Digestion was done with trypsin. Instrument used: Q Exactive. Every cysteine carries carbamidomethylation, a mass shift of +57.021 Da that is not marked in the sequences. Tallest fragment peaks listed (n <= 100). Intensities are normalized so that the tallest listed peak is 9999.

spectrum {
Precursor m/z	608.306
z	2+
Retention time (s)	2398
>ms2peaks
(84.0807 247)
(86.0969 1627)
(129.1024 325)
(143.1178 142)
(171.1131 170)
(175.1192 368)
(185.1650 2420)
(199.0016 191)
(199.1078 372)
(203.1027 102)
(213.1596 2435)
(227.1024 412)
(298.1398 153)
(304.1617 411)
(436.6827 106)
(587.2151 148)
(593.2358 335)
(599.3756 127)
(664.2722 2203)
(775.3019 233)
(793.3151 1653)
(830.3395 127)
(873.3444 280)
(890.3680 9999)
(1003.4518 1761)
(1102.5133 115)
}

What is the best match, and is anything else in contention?
LVLPEACEER
Estimated confidence: confident, 99%

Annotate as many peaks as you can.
{"86.0969": "L/I immonium", "175.1192": "y1+", "185.1650": "a2+", "199.1078": "internal-PE-CO", "213.1596": "b2+", "227.1024": "internal-PE", "298.1398": "internal-PEA", "304.1617": "y2+", "436.6827": "y7-H2O++", "587.2151": "internal-PEACE", "593.2358": "y4+", "664.2722": "y5+", "775.3019": "y6-H2O+", "793.3151": "y6+", "873.3444": "y7-NH3+", "890.3680": "y7+", "1003.4518": "y8+", "1102.5133": "y9+"}

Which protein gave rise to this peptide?
Phosphate acetyltransferase (pta, A0A0B7GS72, Treponema phagedenis), residues 18 to 27.

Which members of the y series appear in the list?
y1, y2, y4, y5, y6, y7, y8 and y9.

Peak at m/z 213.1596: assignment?
m/z: 213.1596 | Ion: b2+ | Description: the first 2 residues (LV), charge 1+

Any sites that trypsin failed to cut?
No site was missed.